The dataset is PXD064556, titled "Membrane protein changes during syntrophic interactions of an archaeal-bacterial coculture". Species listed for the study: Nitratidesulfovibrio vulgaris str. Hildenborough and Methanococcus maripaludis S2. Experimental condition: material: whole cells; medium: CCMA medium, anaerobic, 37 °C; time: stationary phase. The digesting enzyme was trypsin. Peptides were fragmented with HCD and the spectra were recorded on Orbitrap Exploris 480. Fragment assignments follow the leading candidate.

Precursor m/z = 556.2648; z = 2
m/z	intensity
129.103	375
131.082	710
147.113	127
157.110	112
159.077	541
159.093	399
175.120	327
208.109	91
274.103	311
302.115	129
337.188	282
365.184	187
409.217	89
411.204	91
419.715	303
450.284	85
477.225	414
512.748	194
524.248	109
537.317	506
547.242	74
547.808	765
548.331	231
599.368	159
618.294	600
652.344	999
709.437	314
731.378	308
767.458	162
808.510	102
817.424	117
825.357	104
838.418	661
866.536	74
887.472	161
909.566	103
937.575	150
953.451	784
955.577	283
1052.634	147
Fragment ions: 147.113 [y1], 450.284 [y3], 537.317 [y4], 652.344 [y5], 838.418 [y6], 419.715 [y6 2+], 953.451 [y7], 477.225 [y7 2+], 512.748 [y8 2+], 159.077 [b2], 274.103 [b3], 129.103 [y1-H2O], 411.204 [y6-NH3 2+], 131.082 [a2], 302.115 [int DW], 159.093 [immonium W]
Proposed peptide: SADWDSFRK
ID confidence: confident, 99%
Monoisotopic mass: 1110.5094 Da; Explained intensity: 57%; Bonds covered: 7 of 8; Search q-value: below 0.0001; Source protein: tRNA (adenine(58)-N(1))-methyltransferase TrmI (DVU_3053, Q726Q3); Protein positions: 255-263; Protein's organism: Nitratidesulfovibrio vulgaris; Precursor neutral mass: 1110.515 Da
Probably mixed in: RFVPVPAVAR, 2+, precursor 556.34. Ions: 175.120 [y1], 599.368 [b5], 709.437 [y7], 767.458 [b7], 808.510 [y8], 955.577 [y9]